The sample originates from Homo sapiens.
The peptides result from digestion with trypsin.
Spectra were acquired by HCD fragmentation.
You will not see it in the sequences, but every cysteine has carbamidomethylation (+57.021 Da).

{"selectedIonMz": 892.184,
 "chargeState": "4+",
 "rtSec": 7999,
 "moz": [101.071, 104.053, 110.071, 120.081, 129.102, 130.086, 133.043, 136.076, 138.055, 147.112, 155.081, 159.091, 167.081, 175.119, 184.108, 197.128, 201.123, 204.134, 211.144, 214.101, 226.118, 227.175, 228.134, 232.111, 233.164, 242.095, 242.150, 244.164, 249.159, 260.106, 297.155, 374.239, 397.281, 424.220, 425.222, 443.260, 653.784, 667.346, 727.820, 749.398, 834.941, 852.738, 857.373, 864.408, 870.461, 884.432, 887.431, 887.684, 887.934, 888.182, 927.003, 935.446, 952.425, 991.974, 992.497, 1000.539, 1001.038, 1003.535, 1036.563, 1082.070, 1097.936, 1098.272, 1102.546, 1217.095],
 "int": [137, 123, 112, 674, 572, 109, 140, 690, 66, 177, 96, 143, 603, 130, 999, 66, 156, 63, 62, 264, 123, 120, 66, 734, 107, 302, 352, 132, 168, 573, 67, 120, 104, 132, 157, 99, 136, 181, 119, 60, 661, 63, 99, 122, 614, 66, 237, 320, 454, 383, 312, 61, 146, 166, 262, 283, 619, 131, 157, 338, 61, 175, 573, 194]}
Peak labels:
* 147.112 = y1 +K
* 425.222 = y3 +FM
* 667.346 = y5 +IE
* 834.941 = y15++
* 870.461 = y16++ +A
* 927.003 = y17++ +I
* 1000.539 = y18++ +F
* 1082.070 = y19++ +Y
* 260.106 = b2 +QM
* 857.373 = b13++
* 129.102 = y1-H2O
* 130.086 = y1-NH3
* 242.095 = b2-H2O
* 952.425 = b8-H2O
* 101.071 = a1
* 232.111 = a2
* 887.684 = precursor-H2O++++
* 887.934 = precursor-NH3++++
* 211.144 = internal PL
* 228.134 = internal VQ
* 424.220 = internal LYF
* 104.053 = imm(M)
* 110.071 = imm(H)
* 120.081 = imm(F)
* 133.043 = imm(C(cam))
* 136.076 = imm(Y)
* 888.182 = precursor-NH3++++ isotope
* 1001.038 = y18++ isotope
Best hit: QMPDN[+0.9840]RVQCCLYFIAPSGHGLKPLDIEFMK
ID confidence: unlikely
Not ruled out: QMPDNRVQ[+0.9840]CCLYFIAPSGHGLKPLDIEFMK (unlikely); QMPDNRVQCCLYFIAPSGHGLKPLDIEFMK with an M+1 precursor (unlikely)
Protein match: Septin-7 (SEPTIN7, Q16181)
Protein positions: 152-181